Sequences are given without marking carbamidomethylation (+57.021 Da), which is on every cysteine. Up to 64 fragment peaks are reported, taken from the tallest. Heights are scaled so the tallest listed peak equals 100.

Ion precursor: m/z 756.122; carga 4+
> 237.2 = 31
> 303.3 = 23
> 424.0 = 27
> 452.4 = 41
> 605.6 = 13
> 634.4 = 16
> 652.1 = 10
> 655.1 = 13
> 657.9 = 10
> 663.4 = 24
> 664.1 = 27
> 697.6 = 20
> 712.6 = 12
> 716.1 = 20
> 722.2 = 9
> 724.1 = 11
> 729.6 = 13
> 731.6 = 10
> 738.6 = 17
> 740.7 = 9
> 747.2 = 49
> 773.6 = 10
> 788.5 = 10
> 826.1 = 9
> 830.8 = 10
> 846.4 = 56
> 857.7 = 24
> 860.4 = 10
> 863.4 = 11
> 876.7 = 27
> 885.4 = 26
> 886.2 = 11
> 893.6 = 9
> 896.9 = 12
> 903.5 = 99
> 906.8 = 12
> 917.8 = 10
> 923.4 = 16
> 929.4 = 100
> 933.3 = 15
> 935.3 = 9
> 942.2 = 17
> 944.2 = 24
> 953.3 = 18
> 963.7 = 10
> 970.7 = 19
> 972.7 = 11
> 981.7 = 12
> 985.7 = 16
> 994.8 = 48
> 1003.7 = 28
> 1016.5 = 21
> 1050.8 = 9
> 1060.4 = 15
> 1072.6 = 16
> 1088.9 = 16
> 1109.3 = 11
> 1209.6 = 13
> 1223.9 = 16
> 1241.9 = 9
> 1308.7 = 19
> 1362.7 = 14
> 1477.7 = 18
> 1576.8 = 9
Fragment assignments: [(303.3, "y2"), (634.4, "y5"), (846.4, "y7"), (424.0, "y7^2"), (903.5, "y8"), (452.4, "y8^2"), (1016.5, "y9"), (1362.7, "y13"), (1477.7, "y14"), (1576.8, "y15"), (857.7, "y16^2"), (963.7, "y18^2"), (1109.3, "y21^2"), (1223.9, "y23^2"), (896.9, "y25^3"), (929.4, "y26^3"), (237.2, "b2"), (1209.6, "b11"), (605.6, "b11^2"), (1308.7, "b12"), (655.1, "b12^2"), (830.8, "b15^2"), (953.3, "b18^2"), (1003.7, "b19^2"), (1060.4, "b20^2"), (1088.9, "b21^2"), (893.6, "b17-H2O^2"), (994.8, "b19-H2O^2")]
Assignment: VHPNKNDAGYIVHVN(+0.98)GSTTIGPDESDKR
Reliability: likely
Observed mass: 3020.459 Da

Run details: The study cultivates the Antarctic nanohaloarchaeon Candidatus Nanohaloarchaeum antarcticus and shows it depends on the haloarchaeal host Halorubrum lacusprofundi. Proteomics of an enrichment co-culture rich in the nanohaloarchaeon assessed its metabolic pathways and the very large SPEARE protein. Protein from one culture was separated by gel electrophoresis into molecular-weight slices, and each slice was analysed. Experimental condition: run type: fraction series; organism: Candidatus Nanohaloarchaeum antarcticus with Halorubrum lacusprofundi (enrichment co-culture); material: cells (whole cell protein extract); extract: SDS-PAGE gel slice, in-gel trypsin digest; fraction: gel slice below 52 kDa. Digestion enzyme: trypsin. The instrument used was Orbitrap Fusion Lumos. Fragments were measured at unit resolution, so match them within 0.5 m/z.